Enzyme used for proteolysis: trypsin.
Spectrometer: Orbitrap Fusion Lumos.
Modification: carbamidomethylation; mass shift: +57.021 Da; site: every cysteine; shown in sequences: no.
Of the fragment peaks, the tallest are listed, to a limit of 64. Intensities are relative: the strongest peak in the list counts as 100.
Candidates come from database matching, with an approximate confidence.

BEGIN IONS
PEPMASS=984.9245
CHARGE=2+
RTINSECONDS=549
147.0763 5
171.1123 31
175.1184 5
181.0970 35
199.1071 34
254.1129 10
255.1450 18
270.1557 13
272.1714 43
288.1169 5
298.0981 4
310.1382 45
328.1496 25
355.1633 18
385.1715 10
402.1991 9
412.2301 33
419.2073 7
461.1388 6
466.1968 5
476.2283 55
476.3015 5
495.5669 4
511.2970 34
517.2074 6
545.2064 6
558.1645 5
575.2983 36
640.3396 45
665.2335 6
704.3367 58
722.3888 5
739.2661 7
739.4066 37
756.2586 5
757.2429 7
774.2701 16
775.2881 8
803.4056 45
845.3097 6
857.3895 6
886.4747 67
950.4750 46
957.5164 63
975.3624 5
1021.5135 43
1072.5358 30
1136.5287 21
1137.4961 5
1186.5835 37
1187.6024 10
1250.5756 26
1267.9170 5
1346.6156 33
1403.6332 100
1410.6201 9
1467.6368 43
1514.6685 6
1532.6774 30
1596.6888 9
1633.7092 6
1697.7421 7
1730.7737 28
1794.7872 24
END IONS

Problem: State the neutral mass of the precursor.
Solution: From (m/z − 1.00728) × 2 we get 1967.834 Da.

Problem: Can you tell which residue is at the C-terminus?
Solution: R (arginine).

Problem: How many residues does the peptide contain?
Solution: Number of residues: 18.

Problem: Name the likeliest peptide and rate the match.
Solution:
- SSPTEGCNDAFVEVGM(ox)PR, probability 99%

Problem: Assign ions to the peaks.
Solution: 175.1184 y1; 272.1714 y2; 419.2073 y3; 476.2283 y4; 575.2983 y5; 704.3367 y6; 803.4056 y7; 950.4750 y8; 1021.5135 y9; 1136.5287 y10; 1250.5756 y11; 1410.6201 y12; 1467.6368 y13; 1596.6888 y14; 1697.7421 y15; 1794.7872 y16; 255.1450 y2-NH3; 412.2301 y4-CH4SO; 511.2970 y5-CH4SO; 640.3396 y6-CH4SO; 739.4066 y7-CH4SO; 886.4747 y8-CH4SO; 957.5164 y9-CH4SO; 1072.5358 y10-CH4SO; 1186.5835 y11-CH4SO; 1346.6156 y12-CH4SO; 1403.6332 y13-CH4SO; 1532.6774 y14-CH4SO; 1730.7737 y16-CH4SO; 254.1129 b3-H2O; 355.1633 b4-H2O; 147.0763 a2; 288.1169 TEG internal; 310.1382 PTE-H2O internal; 328.1496 PTE internal; 385.1715 PTEG internal; 545.2064 PTEGC internal

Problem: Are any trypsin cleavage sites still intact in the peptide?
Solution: Missed sites: 0.